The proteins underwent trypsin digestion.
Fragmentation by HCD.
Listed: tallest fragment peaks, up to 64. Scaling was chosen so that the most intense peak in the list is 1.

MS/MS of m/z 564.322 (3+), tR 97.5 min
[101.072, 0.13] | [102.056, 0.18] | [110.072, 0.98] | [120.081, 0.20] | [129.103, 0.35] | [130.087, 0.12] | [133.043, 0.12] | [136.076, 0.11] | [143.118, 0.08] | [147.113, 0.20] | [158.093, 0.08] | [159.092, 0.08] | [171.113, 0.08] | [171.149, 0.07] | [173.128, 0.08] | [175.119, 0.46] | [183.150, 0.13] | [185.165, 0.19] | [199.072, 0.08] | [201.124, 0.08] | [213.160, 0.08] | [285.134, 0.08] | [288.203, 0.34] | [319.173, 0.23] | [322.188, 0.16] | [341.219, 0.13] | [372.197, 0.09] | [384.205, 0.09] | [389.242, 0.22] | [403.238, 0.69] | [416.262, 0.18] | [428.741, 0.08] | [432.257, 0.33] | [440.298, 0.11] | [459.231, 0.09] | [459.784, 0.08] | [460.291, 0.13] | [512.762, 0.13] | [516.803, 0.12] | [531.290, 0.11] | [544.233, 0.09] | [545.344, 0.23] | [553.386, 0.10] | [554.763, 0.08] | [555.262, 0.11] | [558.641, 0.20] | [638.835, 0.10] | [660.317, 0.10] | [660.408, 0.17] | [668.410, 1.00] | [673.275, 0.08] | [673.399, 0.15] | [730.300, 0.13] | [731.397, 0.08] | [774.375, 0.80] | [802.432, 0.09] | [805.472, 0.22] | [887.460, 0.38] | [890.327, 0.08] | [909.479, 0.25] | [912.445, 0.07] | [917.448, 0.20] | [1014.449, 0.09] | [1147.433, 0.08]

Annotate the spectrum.
y1 175.119; y2 288.203; y4 531.290; y8 909.479; b2 213.160; b3 341.219; y1-NH3 158.093; y13-NH3++ 731.397; a2 185.165; p-NH3+++ 558.641; Q immonium 101.072

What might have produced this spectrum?
VLQVVDKPSPPQDLR - 0.99

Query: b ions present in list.
b2 and b3.

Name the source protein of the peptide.
Myosin-binding protein C, cardiac-type (MYBPC3, Q14896), residues 1059 to 1073.

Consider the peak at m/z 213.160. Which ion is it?
The peak at m/z 213.160 comes from b2, that is, the first 2 residues (VL), charge 1+.